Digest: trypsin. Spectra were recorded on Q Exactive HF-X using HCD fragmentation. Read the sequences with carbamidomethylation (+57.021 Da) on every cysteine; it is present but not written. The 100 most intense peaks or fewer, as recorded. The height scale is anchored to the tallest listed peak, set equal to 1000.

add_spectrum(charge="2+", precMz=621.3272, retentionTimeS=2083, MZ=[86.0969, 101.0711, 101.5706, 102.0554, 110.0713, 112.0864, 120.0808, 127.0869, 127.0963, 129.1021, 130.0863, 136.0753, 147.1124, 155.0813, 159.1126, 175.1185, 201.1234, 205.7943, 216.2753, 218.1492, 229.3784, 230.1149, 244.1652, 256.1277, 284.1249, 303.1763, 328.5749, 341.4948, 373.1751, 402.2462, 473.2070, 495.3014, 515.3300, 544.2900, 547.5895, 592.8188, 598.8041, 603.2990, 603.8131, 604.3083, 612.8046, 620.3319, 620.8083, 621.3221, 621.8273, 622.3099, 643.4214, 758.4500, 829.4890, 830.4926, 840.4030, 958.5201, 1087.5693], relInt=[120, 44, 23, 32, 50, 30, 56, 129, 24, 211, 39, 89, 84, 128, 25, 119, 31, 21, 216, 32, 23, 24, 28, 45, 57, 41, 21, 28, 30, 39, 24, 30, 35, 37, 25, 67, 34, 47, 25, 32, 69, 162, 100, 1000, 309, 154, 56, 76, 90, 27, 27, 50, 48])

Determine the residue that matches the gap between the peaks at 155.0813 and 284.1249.
For a gap of 129.0436, the match is glutamate (E), with residue mass 129.0426.

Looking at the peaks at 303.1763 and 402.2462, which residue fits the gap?
Taking the difference yields 99.0699, in agreement with valine (V), residue mass 99.0684.

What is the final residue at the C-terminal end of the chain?
That is arginine (R).

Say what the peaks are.
y1 175.1185
y2 303.1763
y3 402.2462
y4 515.3300
y5 643.4214
y6 758.4500
y7 829.4890
y8 958.5201
y9 1087.5693
y9++ 544.2900
y10++ 592.8188
b2 155.0813
b3 284.1249
b8 840.4030
a2 127.0869
a3 256.1277
precursor-NH3++ 612.8046
precursor++ 621.3221
Imm-L/I 86.0969
Imm-Q 101.0711
Imm-E 102.0554
Imm-R-NH3 112.0864
precursor++ isotope 621.8273
y7 isotope 830.4926

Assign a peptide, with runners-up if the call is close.
GPEEADKLVQR [99%]

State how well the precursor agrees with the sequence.
Calculated m/z 621.3279 implies an error of -1.1 ppm.

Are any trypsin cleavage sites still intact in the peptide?
1; cleavage was missed after K7.

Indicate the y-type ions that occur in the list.
y1, y2, y3, y4, y5, y6, y7, y8, y9 and y10.

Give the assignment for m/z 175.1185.
The signal at m/z 175.1185 is annotated y1: the last residue (R), charge 1+.